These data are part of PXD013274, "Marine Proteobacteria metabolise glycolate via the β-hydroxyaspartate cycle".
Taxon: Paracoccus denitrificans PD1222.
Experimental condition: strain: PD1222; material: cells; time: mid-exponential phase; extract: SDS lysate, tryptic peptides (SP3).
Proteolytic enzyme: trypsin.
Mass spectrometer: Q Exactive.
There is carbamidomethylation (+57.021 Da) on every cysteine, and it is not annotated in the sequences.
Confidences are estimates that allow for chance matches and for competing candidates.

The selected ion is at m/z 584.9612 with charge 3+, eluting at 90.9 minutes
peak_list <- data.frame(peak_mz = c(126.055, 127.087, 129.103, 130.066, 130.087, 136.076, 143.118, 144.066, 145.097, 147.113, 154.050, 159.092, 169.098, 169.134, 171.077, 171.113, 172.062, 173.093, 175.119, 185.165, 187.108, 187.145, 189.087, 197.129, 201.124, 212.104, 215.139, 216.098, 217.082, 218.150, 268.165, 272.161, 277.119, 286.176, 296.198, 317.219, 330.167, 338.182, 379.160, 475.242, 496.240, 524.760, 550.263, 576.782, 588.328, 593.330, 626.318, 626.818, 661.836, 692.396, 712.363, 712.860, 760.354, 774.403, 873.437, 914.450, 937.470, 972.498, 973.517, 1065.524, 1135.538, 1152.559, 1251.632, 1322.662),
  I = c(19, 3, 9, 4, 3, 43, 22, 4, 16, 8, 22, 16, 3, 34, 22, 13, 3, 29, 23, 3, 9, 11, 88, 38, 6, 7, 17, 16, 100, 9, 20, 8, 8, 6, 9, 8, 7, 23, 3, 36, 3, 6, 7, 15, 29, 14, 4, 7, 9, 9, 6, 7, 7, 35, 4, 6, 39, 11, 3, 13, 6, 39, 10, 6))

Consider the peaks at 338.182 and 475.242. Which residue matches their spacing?
The step is 137.060; histidine (H) has residue mass 137.059 and matches it.

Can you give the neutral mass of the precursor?
Taking the proton mass 1.00728 off the m/z and then multiplying by 3 gives 1751.862 Da.

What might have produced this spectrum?
#1 SELTAVSQYWLHYR | 0.99

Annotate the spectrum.
217.082 [b2], 189.087 [a2], 136.076 [Imm-Y], 937.470 [y6], 1152.559 [y8], 197.129 [internal LT-H2O], 475.242 [y3], 774.403 [y5], 588.328 [y4], 173.093 [internal TA], 338.182 [y2], 175.119 [y1], 143.118 [internal AV-CO], 268.165 [internal LTA-H2O], 215.139 [internal LT], 159.092 [Imm-W], 145.097 [internal TA-CO], 216.098 [internal SQ], 576.782 [y8++], 171.113 [internal AV], 1065.524 [y7], 187.145 [internal LT-CO], 1251.632 [y9], 661.836 [y10++], 187.108 [internal VS], 272.161 [internal TAV], 330.167 [b3], 712.860 [y11++ isotope], 524.760 [y7-NH3++], 712.363 [y11++], 1322.662 [y10], 1135.538 [y8-NH3], 286.176 [internal LTA], 626.318 [y9++], 379.160 [internal SQY], 169.098 [internal VS-H2O]

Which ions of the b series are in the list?
b2 and b3.

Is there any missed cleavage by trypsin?
No missed cleavages.

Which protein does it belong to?
Bacterioferritin (Pden_0616, A1AZN4), residues 17 to 30.

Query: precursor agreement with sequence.
The m/z should be 584.9616 in theory, so the error is -0.8 ppm.